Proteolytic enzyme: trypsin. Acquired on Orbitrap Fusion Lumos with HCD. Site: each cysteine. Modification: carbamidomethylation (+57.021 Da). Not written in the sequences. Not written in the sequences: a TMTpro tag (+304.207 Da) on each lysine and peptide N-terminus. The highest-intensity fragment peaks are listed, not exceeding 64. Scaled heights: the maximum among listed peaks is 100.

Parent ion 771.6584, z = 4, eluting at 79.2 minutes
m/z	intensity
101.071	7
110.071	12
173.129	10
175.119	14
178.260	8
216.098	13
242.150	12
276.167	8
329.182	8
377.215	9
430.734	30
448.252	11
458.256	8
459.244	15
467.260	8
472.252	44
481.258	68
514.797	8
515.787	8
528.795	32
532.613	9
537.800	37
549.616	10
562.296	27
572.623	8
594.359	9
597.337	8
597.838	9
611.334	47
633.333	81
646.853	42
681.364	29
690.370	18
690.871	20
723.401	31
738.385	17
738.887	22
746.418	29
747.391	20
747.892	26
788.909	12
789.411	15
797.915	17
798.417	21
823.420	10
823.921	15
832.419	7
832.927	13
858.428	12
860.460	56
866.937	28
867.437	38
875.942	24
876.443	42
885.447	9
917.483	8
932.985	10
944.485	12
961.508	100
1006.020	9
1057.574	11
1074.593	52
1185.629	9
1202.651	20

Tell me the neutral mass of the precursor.
By the relation M = (m/z − 1.00728) × 4, M is 3082.604 Da.

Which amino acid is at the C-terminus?
R, that is, arginine.

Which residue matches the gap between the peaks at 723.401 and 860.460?
They sit 137.059 apart, and that matches histidine (H) (residue mass 137.059).

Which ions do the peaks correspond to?
- y1, 175.12
- y2, 276.17
- y3, 377.22
- y4, 448.25
- y5, 562.30
- y6, 633.33
- y7, 746.42
- y11, 1202.65
- b3, 594.36
- b4, 723.40
- b5, 860.46
- b5++, 430.73
- b6, 961.51
- b6++, 481.26
- b7, 1074.59
- b7++, 537.80
- b8++, 611.33
- b9++, 646.85
- b10++, 690.37
- b11++, 747.39
- b12++, 797.92
- y9-NH3, 944.49
- y10-NH3, 1057.57
- y11-NH3, 1185.63
- b6-H2O++, 472.25
- b7-H2O++, 528.80
- b10-H2O++, 681.36
- b11-H2O++, 738.39
- b12-H2O++, 788.91
- b13-H2O++, 832.42
- b14-H2O++, 875.94
- internal NT, 216.10
- internal LQ, 242.15
- internal SLQ, 329.18
- Q immonium, 101.07
- H immonium, 110.07
- b10++ M+1, 690.87
- b11-H2O++ M+1, 738.89
- b11++ M+1, 747.89
- b12-H2O++ M+1, 789.41
- b12++ M+1, 798.42
- b13-H2O++ M+1, 832.93
- b14-H2O++ M+1, 876.44

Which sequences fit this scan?
FAAEHTIFASNTSSLQITNIANATTR, 99%

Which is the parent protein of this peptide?
Hydroxyacyl-coenzyme A dehydrogenase, mitochondrial (Hadh, Q61425), residues 137 to 162.

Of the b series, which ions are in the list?
b3, b4, b5, b6, b7, b8, b9, b10, b11 and b12.

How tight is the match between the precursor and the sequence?
Theoretical m/z 771.6575; mass error +1.2 ppm.